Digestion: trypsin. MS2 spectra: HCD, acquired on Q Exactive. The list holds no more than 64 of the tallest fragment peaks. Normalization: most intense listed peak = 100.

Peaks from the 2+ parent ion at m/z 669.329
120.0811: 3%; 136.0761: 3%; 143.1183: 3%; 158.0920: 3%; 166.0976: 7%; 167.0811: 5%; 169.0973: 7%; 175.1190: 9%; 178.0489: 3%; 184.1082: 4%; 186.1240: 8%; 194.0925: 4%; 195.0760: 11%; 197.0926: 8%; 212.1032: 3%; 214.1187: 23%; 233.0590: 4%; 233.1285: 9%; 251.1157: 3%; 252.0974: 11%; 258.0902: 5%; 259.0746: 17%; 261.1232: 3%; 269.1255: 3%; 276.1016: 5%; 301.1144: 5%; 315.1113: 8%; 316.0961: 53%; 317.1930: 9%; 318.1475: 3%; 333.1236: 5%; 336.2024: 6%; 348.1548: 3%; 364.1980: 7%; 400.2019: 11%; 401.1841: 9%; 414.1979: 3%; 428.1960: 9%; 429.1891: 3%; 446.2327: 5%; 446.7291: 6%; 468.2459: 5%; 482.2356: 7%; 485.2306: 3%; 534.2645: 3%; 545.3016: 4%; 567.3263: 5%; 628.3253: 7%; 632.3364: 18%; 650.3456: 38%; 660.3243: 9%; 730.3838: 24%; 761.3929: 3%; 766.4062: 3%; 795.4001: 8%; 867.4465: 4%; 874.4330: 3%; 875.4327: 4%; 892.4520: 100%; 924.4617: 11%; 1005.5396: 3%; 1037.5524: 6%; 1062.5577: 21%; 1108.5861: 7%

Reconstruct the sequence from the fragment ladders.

The precursor at m/z 669.329 with charge 2+ has a neutral mass of 1336.643 Da.

The y series goes from the C-terminus, and its starting value is water plus a proton (19.018):
y1 175.1190: +156.1012 = R
y3 317.1930: +142.0740 = a mass that would fit A + A
y4 446.2327: +129.0397 = E
y5 545.3016: +99.0689 = V
y6 632.3364: +87.0348 = S
y7 795.4001: +163.0637 = Y
y8 892.4520: +97.0519 = P
y9 1005.5396: +113.0876 = L/I
y10 1062.5577: +57.0181 = G
Mass difference, last y ion to MH+: 275.09 = maybe M(+15.99) + Q; order not shown

b series read N-terminus first; origin at a proton (1.007):
b2 276.1016: +275.0943 = maybe M(+15.99) + Q; order not shown
b3 333.1236: +57.0220 = G

Putting the steps together: (275.0943 Da)GLPYSVE(142.0740 Da)R. This is not a full sequence. Mass does not tell L from I, so L stands for either.

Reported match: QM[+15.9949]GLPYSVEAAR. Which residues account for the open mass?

- QM[+15.9949]: calculated 275.094, observed 275.0943
- AA: calculated 142.074, observed 142.0740
Whole peptide: calculated 1336.645 Da, measured 1336.643.

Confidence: confident, 99%
Matched peaks:
y8: 892.45
b3-NH3: 316.10
y10: 1062.56
y6: 632.34
b2-NH3: 259.07
internal-PY-CO: 233.13
b4-H2O: 428.20
y1: 175.12
y3: 317.19
precursor-H2O²⁺: 660.32
b3-H2O: 315.11
y7: 795.40
y8²⁺: 446.73
b3: 333.12
y4: 446.23
b2: 276.10
b2-H2O: 258.09
y5: 545.30
y8-NH3: 875.43
Y immonium: 136.08
internal-PY: 261.12
y9: 1005.54
b2-CH4SO: 212.10
b3-CH4SO: 269.13
internal-PYS: 348.15
y1-NH3: 158.09
internal-M[+15.9949]GL: 318.15